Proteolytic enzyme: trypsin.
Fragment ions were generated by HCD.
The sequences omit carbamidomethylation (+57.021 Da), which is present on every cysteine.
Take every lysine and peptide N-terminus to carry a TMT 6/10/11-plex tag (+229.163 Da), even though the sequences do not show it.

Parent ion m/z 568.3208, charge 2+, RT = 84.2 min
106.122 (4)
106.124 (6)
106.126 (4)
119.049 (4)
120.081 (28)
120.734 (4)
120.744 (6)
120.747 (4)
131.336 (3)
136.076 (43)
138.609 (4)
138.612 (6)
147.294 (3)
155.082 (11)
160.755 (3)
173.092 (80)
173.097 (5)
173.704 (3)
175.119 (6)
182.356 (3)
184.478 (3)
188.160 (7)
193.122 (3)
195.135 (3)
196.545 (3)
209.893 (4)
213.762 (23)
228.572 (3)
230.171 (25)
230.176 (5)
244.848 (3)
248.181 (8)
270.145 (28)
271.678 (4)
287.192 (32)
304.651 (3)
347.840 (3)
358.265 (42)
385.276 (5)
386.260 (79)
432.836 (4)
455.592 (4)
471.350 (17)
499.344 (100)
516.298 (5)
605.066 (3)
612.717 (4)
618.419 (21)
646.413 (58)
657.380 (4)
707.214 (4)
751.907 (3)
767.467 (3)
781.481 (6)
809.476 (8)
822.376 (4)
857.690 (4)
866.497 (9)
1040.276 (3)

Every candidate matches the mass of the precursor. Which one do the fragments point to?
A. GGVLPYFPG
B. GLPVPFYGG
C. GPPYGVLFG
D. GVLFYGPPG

D fits best.

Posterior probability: 0.99
Identified fragments: 499.344 [b3], 173.092 [y2], 386.260 [b2], 646.413 [b4], 136.076 [imm. Y], 358.265 [a2], 287.192 [b1], 120.081 [imm. F], 270.145 [y3], 230.171 [intact tag], 618.419 [a4], 471.350 [a3], 155.082 [y2-H2O], 866.497 [b6], 809.476 [b5], 781.481 [a5]